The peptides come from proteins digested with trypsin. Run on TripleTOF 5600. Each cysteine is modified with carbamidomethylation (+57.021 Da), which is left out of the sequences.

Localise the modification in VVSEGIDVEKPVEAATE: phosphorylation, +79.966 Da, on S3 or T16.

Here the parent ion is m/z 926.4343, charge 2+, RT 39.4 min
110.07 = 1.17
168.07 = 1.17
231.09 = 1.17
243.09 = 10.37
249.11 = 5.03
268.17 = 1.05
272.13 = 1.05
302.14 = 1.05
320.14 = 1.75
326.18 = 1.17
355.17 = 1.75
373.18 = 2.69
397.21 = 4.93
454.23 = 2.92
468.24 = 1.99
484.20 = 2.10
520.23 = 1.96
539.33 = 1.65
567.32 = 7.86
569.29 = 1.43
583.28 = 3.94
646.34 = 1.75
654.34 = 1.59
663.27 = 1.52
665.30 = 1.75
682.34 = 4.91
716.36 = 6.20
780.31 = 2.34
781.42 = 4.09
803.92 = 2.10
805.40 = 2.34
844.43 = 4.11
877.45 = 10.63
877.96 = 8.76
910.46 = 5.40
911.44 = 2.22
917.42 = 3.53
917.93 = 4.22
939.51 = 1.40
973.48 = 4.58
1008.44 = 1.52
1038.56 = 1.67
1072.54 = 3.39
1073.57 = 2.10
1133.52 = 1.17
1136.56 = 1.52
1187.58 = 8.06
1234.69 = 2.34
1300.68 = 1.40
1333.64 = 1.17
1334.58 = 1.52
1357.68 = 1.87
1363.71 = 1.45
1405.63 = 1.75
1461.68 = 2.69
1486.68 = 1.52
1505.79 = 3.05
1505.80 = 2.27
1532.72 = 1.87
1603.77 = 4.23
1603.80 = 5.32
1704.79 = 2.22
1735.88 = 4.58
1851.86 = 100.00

S3 bears the modification, and the peptide is VVS(ph)EGIDVEKPVEAATE. Ion(s) y2 at 249.11, y7 at 716.36 and y11 at 1187.58: match for S3, no match for T16.

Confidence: 99%
Fragment assignments:
249.11	y2
320.14	y3
520.23	y5
716.36	y7
844.43	y8
973.48	y9
1072.54	y10
1187.58	y11
1300.68	y12
1357.68	y13
665.30	b6
780.31	b7
1008.44	b9
1461.68	b13
1532.72	b14
1603.77	b15
1704.79	b16
231.09	y2-H2O
373.18	y4-H2O
397.21	b4-H3PO4
454.23	b5-H3PO4
567.32	b6-H3PO4
682.34	b7-H3PO4
781.42	b8-H3PO4
910.46	b9-H3PO4
1038.56	b10-H3PO4
1234.69	b12-H3PO4
1363.71	b13-H3PO4
1505.79	b15-H3PO4
803.92	b16-H3PO4++
877.45	parent-H3PO4++
917.42	parent-H2O++
917.93	parent-NH3++
1851.86	parent
272.13	int. EAA
468.24	int. PVEAA
569.29	int. PVEAAT